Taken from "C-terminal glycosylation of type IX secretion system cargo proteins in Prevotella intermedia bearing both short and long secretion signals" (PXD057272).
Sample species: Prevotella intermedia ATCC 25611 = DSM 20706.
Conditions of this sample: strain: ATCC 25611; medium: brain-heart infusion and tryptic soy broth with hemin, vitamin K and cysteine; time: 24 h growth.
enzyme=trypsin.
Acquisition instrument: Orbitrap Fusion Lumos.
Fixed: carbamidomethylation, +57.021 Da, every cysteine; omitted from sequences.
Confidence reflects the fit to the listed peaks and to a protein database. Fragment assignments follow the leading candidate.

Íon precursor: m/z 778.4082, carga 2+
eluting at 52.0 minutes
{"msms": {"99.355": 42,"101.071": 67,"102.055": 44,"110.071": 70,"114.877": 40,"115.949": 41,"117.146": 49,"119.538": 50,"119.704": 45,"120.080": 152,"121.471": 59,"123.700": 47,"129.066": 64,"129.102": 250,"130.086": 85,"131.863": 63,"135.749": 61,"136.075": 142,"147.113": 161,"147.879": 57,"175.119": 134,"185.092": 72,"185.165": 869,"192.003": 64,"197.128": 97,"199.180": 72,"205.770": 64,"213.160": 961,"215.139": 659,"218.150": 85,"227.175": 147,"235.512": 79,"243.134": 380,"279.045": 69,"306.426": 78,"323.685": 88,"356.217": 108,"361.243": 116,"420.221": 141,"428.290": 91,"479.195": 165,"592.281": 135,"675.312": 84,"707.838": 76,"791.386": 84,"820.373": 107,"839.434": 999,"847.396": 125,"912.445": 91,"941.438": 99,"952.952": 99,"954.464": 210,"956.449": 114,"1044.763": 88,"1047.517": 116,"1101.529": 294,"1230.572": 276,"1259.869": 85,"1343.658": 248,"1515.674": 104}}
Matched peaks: 147.11 is y1 +K | 361.24 is y3 +LT | 839.43 is y7 | 420.22 is y7(2+) | 954.46 is y8 +D | 1101.53 is y9 +F | 1230.57 is y10 +E | 1343.66 is y11 +I | 213.16 is b2 +VL | 129.10 is y1-H2O | 130.09 is y1-NH3 | 185.17 is a2 | 185.09 is int PS | 197.13 is int LT-H2O | 199.18 is int LI-CO | 215.14 is int LT | 227.18 is int LI | 243.13 is int IE | 356.22 is int LIE | 479.20 is int PSYM | 592.28 is int PSYML | 102.06 is imm. E | 120.08 is imm. F | 136.08 is imm. Y
Sequence: VLIEFDPSYMLTK (99%)
Modifications: none
Chemical formula: C73H114N14O21S
Precursor mass error: +1.0 ppm
Matched intensity: 71%
Backbone bonds with an ion: 7 of 12
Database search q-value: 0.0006